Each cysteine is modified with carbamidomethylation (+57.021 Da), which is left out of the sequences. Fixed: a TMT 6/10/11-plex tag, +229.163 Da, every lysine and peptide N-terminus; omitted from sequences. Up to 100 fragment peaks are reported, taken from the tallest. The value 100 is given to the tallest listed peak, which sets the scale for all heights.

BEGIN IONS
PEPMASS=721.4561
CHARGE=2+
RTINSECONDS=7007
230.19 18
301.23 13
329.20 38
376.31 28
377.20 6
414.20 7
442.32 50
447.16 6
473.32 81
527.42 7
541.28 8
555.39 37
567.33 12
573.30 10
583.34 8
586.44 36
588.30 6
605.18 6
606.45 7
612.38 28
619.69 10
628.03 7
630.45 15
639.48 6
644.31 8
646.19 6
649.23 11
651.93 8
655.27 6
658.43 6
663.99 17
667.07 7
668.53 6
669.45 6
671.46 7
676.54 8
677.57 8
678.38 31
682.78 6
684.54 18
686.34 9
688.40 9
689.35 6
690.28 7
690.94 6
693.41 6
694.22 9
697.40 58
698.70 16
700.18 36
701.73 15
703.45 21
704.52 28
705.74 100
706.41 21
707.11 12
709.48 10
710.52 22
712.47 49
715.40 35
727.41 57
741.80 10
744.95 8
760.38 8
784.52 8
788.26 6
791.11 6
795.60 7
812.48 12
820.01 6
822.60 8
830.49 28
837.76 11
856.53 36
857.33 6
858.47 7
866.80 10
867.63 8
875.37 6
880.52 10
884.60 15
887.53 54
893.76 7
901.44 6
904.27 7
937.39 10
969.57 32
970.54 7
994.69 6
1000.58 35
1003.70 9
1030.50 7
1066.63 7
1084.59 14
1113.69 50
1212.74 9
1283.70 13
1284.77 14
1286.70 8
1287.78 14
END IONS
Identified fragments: 376.31: y1 +K | 473.32: y2 +P | 586.44: y3 +L | 715.40: y4 +E | 830.49: y5 +N(+0.98) | 887.53: y6 +G | 1000.58: y7 +L | 1113.69: y8 +I | 329.20: b1 +V | 442.32: b2 +I | 555.39: b3 +L | 612.38: b4 +G | 727.41: b5 +N(+0.98) | 856.53: b6 +E | 969.57: b7 +L | 1066.63: b8 +P | 812.48: y5-18 | 709.48: b5-18 | 710.52: b5-17 | 301.23: a1 | 527.42: a3 | 712.47: parent-18^2+ | 377.20: y1 13C | 857.33: b6 13C | 970.54: b7 13C
Candidates:
- VILGN(+0.98)ELPK (firm)
Mods: deamidation on N5 | Chemical formula: C61[13C]8H118N12[15N]2O18 | Mass error: +1.3 ppm | Cleavages seen: 8 of 8 | Organism: Homo sapiens | Observed mass: 1440.898 Da | Order not shown by the fragments: none

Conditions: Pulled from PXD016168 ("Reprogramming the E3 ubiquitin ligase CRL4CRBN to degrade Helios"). Species of origin: Homo sapiens. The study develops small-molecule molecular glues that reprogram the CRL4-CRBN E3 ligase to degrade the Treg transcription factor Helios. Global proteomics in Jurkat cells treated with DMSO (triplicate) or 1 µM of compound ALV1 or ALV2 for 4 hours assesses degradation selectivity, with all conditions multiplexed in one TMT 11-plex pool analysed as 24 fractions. Experimental condition: run type: fraction series; strain: Jurkat; material: cells; health: T-cell acute lymphoblastic leukemia cell line; time: 4 hours; tmt channels: vehicle (DMSO) x3, ALV1 1 µM, ALV2 1 µM; fraction: 3. The proteins underwent trypsin digestion. MS instrument: Orbitrap Fusion Lumos | fragmentation: CID. Low-resolution MS/MS; allow 0.5 m/z on fragment masses.